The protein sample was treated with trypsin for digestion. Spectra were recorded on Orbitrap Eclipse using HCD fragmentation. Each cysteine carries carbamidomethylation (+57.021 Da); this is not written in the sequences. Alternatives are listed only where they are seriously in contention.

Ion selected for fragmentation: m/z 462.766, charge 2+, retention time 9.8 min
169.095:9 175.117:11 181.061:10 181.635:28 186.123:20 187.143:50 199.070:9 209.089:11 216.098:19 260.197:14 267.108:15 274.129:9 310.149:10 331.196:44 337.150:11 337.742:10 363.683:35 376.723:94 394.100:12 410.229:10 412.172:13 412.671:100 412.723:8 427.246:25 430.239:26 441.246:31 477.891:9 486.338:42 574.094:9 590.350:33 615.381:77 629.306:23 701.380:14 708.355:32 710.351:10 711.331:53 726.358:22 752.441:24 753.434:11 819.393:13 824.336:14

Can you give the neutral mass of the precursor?
923.517 Da = 2 × (m/z − 1.00728).

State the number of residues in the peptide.
A total of 8 residues.

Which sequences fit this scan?
  ATHELVVR, probability 99%

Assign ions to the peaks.
y1 (175.12) | b3 (310.15) | y6++ (376.72) | y7++ (427.25) | y4 (486.34) | y5 (615.38) | y6 (752.44)